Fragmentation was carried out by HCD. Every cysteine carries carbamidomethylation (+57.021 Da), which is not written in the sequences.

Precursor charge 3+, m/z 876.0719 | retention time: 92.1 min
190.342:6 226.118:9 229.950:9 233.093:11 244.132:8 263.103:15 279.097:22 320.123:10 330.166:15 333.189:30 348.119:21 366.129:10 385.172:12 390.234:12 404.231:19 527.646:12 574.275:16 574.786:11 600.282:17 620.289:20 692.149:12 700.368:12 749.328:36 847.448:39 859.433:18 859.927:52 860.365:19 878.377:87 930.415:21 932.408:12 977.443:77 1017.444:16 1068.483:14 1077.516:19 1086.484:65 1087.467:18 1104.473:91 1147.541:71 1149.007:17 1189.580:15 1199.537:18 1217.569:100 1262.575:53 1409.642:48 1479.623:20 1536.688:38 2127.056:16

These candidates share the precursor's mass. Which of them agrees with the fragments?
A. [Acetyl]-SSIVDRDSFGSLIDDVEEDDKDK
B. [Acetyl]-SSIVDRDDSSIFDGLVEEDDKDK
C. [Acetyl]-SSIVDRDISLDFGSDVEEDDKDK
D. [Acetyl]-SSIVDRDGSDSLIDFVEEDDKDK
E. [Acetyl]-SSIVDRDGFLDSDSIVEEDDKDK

Candidate B. Count of matched b and y ions: 8 for A, 17 for B, 8 for C, 8 for D and 9 for E.

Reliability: almost certain
Identified fragments: 390.234 is y3 | 620.289 is y5 | 749.328 is y6 | 878.377 is y7 | 977.443 is y8 | 1147.541 is y10 | 574.275 is y10 2+ | 1262.575 is y11 | 1409.642 is y12 | 1149.007 is y20 2+ | 330.166 is b3 | 700.368 is b6 | 930.415 is b8 | 1017.444 is b9 | 1104.473 is b10 | 1217.569 is b11 | 1536.688 is b14 | 244.132 is y2-H2O | 860.365 is y7-H2O | 1086.484 is b10-H2O | 1087.467 is b10-NH3 | 1199.537 is b11-H2O | 600.282 is b11-H2O 2+ | 263.103 is int FD | 320.123 is int FDG